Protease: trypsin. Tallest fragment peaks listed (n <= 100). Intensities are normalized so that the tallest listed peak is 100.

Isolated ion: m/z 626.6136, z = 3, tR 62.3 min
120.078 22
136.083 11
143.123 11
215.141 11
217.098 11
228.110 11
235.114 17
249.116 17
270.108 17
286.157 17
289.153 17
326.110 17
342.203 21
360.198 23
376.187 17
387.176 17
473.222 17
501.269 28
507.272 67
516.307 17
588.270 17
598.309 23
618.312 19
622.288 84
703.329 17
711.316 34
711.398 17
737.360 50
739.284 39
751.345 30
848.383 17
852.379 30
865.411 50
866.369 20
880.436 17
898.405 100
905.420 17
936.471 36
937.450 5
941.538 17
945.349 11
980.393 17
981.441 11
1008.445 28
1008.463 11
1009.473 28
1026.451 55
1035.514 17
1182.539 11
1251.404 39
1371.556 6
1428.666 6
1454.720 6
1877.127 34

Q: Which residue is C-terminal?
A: R = arginine.

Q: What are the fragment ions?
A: y(3) (360.198), y(4) (507.272), y(10)-NH3(2+) (618.312), y(5) (622.288), b(6) (739.284), y(6) (751.345), b(7) (852.379), y(7) (898.405), y(8)-H2O (1008.445), y(8) (1026.451), b(11) (1371.556)

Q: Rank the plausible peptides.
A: YGMNC(+57.02)LIQFEDFANR - secure

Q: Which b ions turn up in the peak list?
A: b6, b7 and b11.

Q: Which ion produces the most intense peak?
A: m/z 898.405: y(7), the last 7 residues (FEDFANR), charge 1+.

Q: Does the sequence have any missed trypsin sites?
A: Missed sites: 0.

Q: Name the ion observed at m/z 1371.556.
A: The peak at m/z 1371.556 is the ion b(11), which here means the first 11 residues (YGMNCLIQFED), charge 1+.